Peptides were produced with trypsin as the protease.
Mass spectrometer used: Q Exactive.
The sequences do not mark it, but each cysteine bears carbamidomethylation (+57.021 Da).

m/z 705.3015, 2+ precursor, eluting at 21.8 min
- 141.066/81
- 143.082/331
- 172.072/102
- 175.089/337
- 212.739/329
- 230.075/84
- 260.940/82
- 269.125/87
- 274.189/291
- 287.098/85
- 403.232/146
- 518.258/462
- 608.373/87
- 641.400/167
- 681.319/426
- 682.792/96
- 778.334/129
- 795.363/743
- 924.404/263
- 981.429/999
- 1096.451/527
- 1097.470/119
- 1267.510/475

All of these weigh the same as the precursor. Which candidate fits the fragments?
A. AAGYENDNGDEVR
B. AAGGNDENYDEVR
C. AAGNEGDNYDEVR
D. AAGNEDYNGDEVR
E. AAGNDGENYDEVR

The answer is E. Count the b and y ions that match: 5 for A, 8 for B, 8 for C, 6 for D and 10 for E.

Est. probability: 99%
Interpreted peaks: {"y8": 981.429, "y6": 795.363, "y9": 1096.451, "y11": 1267.510, "y4": 518.258, "y5": 681.319, "b2": 143.082, "y2": 274.189, "y7": 924.404, "y3": 403.232, "y6-NH3": 778.334, "internal GN": 172.072, "internal GND": 287.098, "internal ND": 230.075}